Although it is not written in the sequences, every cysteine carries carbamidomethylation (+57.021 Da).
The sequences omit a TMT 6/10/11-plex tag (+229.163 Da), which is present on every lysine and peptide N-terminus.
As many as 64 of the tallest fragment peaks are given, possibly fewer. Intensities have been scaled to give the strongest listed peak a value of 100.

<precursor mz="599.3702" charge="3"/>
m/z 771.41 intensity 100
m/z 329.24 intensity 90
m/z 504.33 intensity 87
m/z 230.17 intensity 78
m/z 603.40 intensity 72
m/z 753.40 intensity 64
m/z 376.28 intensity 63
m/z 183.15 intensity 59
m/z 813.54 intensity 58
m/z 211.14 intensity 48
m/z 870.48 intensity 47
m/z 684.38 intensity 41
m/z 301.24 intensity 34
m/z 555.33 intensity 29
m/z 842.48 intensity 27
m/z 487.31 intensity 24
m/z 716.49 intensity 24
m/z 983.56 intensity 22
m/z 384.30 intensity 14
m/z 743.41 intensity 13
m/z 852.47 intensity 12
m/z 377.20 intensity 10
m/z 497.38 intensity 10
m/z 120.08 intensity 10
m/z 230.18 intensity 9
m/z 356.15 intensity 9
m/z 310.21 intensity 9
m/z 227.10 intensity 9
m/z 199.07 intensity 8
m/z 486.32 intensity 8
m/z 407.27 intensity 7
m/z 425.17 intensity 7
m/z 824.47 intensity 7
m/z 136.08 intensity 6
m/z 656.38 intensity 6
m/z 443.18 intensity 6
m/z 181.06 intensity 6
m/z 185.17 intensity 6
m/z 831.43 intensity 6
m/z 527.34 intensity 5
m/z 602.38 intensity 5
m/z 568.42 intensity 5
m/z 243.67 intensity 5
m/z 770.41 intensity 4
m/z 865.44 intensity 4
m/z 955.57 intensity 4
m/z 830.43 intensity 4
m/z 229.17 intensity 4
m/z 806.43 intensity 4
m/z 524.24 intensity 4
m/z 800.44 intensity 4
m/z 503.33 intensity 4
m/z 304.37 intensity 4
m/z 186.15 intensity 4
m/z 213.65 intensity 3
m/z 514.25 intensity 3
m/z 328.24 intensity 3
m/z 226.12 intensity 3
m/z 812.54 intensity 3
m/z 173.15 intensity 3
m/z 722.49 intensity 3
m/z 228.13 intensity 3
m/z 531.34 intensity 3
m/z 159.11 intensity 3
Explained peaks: y1 376.28, y2 504.33, y3 603.40, y4 716.49, y5 813.54, y5²⁺ 407.27, b1 329.24, b3 555.33, b4 684.38, b5 771.41, b6 870.48, b7 983.56, y2-H2O 486.32, y2-NH3 487.31, b5-H2O 753.40, b6-H2O 852.47, a1 301.24, a3 527.34, a4 656.38, a5 743.41, a6 842.48, a7 955.57, int. LP-CO 183.15, int. LP 211.14, int. PE 227.10, int. VQ 228.13, int. VLP 310.21, int. PEE 356.15, int. PEES 443.18, tag ion 230.17
Peptide call: VPEESVLPLVQK
Confidence: firm
Chemical formula: C77[13C]8H144N16[15N]2O23
Precursor error: +1.5 ppm
Explained intensity: 86%
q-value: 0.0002
Protein match: Apoptotic chromatin condensation inducer in the nucleus (ACIN1, Q9UKV3)
Protein's organism: Homo sapiens
Precursor neutral mass: 1795.089 Da
Residues whose order the peaks leave open: P2-E3

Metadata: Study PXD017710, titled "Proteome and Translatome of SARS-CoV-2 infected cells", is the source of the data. The sample analysed here came from Homo sapiens. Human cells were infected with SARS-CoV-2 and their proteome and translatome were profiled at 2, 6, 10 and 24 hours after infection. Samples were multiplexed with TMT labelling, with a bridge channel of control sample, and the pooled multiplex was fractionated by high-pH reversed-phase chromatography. Recorded for this sample: run type: fraction series; material: cells; fraction: 5. Proteins were cut into peptides with trypsin. These are HCD spectra acquired on Q Exactive HF.